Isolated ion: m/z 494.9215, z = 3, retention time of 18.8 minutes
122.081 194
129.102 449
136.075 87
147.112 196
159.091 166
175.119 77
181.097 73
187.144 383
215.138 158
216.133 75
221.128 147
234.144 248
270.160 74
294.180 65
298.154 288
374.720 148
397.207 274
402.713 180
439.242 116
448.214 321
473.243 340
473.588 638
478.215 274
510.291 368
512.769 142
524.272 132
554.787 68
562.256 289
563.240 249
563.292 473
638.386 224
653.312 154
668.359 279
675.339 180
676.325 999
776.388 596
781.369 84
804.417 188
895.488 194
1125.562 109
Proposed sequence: M(+15.99)PLTEEQKLYSK
Confidence: almost certain
Mods: oxidation on M1 | Calculated mass: 1481.7436 Da | Error: -0.6 ppm | Matched intensity: 46% | Bonds covered: 9 of 11 | Taxon: Spironucleus salmonicida | Measured neutral mass: 1481.743 Da | Residues whose order the peaks leave open: P2-L3, E6-Q7
Matched peaks: 147.112 y1+; 234.144 y2+; 397.207 y3+; 510.291 y4+; 638.386 y5+; 895.488 y7+; 512.769 y8++; 563.292 y9++; 668.359 y11++; 129.102 y1-H2O+; 216.133 y2-H2O+; 374.720 y6-H2O++; 439.242 y7-H2O++; 181.097 b2-CH4SO+; 294.180 b3-CH4SO+; 524.272 b5-CH4SO+; 653.312 b6-CH4SO+; 781.369 b7-CH4SO+; 473.588 parent-CH4SO+++; 136.075 imm(Y)

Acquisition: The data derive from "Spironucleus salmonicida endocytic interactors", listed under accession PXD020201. The origin of the sample is Spironucleus salmonicida. Sample conditions: extract: native anti-HA co-immunoprecipitation eluate. Peptides were produced with trypsin as the protease. Instrument: Orbitrap Fusion Lumos.